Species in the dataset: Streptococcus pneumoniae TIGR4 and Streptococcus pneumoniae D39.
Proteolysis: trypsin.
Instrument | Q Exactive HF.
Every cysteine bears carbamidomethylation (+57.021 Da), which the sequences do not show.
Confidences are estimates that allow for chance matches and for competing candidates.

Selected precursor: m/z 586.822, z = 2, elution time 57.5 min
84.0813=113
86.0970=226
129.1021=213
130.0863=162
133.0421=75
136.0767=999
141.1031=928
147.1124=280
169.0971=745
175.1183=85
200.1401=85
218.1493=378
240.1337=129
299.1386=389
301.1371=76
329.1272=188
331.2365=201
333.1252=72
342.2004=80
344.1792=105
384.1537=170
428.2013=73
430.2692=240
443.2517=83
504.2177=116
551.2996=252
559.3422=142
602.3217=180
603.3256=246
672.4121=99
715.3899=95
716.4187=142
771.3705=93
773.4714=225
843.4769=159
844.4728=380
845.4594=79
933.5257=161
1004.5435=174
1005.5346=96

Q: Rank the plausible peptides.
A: APACTIEVLAK
Confidence in the match: 0.99

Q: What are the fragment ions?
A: 84.0813 -> imm(K-NH3), 86.0970 -> imm(L/I), 129.1021 -> y1-H2O, 130.0863 -> y1-NH3, 133.0421 -> imm(C(cam)), 141.1031 -> a2, 147.1124 -> y1, 169.0971 -> b2, 200.1401 -> y2-H2O, 218.1493 -> y2, 240.1337 -> b3, 329.1272 -> PAC internal, 331.2365 -> y3, 342.2004 -> IEV internal, 344.1792 -> TIE internal, 443.2517 -> TIEV internal, 551.2996 -> y10^2, 559.3422 -> y5, 773.4714 -> y7, 1004.5435 -> y9